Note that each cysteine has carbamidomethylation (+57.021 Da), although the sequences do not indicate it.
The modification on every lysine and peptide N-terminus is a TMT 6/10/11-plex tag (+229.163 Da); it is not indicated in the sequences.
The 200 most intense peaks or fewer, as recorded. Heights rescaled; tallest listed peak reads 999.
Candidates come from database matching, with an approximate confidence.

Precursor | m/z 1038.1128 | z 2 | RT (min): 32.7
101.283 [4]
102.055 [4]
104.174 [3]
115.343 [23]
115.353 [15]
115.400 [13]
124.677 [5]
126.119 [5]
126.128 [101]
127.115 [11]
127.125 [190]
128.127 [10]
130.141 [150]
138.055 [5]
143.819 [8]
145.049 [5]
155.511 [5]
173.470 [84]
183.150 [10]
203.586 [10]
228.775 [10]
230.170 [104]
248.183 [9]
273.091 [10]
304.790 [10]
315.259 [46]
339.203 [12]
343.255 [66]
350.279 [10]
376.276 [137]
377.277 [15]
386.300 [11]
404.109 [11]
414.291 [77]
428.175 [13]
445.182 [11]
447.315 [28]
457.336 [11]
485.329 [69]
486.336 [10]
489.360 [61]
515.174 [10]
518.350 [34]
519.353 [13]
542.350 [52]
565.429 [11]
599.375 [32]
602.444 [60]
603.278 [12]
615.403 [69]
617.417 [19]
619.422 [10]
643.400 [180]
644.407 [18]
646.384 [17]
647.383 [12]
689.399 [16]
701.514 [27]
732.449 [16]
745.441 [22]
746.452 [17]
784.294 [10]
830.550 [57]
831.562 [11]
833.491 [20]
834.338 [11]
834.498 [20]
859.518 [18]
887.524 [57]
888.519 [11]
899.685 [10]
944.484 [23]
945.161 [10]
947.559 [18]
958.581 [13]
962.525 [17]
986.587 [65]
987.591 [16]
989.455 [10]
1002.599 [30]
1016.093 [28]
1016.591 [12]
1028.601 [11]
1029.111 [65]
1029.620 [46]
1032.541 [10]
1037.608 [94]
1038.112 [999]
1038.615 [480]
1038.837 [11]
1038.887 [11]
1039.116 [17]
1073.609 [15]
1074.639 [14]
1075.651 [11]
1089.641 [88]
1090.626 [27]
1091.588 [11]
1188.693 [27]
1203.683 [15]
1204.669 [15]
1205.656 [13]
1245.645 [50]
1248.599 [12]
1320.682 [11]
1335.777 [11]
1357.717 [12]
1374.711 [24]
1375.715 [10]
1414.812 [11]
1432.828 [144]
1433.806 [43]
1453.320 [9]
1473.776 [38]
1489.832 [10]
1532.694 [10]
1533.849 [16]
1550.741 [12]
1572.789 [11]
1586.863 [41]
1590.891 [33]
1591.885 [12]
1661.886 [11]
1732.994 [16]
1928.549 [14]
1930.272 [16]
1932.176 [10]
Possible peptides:
1. LAAGTPFVSGDEVLIK | high, 99%
Mods: only the fixed ones | Molecular formula: C90[13C]8H161N19[15N]2O27 | Theoretical neutral mass: 2074.2080 Da | Explained intensity: 75% | Observed mass: 2074.211 Da | Termini: one end was not made by the enzyme | Residues whose order the peaks leave open: G10-D11
Peak annotations: E immonium = 102.06; tag reporter = 126.12; tag reporter = 126.13; tag reporter = 127.13; tag reporter = 128.13; tag reporter = 130.14; cleaved tag = 230.17; a1 = 315.26; b1 = 343.26; y1 = 376.28; y1 iso1 = 377.28; a2 = 386.30; b2 = 414.29; a3 = 457.34; b3 = 485.33; b3 iso1 = 486.34; y2 = 489.36; b4 = 542.35; y3 = 602.44; internal PFVSGD = 603.28; a5 = 615.40; b5 = 643.40; b5 iso1 = 644.41; y4 = 701.51; y5 = 830.55; a7 = 859.52; b7 = 887.52; b7 iso1 = 888.52; b8 = 986.59; b8 iso1 = 987.59; y7 = 1002.60; parent-H2O 2+ = 1029.11; parent-H2O 2+ iso1 = 1029.62; parent 2+ = 1038.11; parent 2+ iso1 = 1038.62; parent 2+ iso2 = 1039.12; b9 = 1073.61; y8 = 1089.64; y9 = 1188.69; y10 = 1335.78; b12 = 1374.71; b12 iso1 = 1375.72; y11-H2O = 1414.81; y11 = 1432.83; b13 = 1473.78; b14 = 1586.86; y13 = 1590.89; y13 iso1 = 1591.89

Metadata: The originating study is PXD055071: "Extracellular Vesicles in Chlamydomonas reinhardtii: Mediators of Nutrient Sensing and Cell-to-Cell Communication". Organism: Chlamydomonas reinhardtii. Cells grown in TAP or nitrogen-free TAP under continuous light at 25 °C; extracellular vesicles isolated from culture medium and proteins analysed by LC-MS/MS on an Orbitrap Fusion. Sample details: material: extracellular vesicles from culture medium. Cleavage enzyme: trypsin. Measured on Orbitrap Fusion (HCD).